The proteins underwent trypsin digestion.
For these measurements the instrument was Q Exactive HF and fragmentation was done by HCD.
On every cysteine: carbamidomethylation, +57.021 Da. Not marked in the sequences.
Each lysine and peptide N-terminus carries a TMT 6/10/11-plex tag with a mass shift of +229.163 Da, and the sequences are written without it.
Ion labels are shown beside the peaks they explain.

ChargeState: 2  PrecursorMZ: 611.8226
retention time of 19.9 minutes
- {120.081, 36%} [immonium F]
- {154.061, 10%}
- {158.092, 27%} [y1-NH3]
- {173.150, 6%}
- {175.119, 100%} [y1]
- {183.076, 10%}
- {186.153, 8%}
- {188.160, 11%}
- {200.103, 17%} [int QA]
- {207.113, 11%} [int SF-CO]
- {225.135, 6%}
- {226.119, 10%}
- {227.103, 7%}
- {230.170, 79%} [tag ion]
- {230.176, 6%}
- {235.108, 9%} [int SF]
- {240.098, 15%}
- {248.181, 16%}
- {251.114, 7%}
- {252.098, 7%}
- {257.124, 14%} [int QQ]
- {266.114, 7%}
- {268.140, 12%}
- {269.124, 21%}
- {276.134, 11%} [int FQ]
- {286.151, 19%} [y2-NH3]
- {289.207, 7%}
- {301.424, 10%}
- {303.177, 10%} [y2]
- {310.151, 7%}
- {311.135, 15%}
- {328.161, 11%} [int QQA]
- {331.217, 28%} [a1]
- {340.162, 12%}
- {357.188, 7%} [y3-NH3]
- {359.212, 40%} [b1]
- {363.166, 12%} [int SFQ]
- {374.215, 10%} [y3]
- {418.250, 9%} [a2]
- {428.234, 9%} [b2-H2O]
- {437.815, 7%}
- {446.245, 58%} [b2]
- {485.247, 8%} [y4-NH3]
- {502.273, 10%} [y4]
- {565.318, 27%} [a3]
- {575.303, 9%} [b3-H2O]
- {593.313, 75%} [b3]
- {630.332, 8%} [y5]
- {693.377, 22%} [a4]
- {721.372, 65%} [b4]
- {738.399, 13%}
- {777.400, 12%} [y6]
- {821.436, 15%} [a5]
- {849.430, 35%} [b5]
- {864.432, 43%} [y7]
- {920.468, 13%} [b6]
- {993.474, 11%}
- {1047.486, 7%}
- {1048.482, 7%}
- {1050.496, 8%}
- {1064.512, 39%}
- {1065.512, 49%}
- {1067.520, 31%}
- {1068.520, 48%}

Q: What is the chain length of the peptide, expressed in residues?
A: A total of 8 residues.

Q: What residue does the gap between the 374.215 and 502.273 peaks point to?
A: A difference of 128.058 is observed; it matches glutamine (Q), residue mass 128.059.

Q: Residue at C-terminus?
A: It is arginine (R).

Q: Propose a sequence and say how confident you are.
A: ESFQQAQR
Probability correct: 99%

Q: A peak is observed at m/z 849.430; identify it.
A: The ion b5 gives the peak at m/z 849.430; it corresponds to the first 5 residues (ESFQQ), charge 1+.

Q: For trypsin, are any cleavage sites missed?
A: Missed sites: 0.

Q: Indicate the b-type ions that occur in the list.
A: b1, b2, b3, b4, b5 and b6.

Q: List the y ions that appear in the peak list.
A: y1, y2, y3, y4, y5, y6 and y7.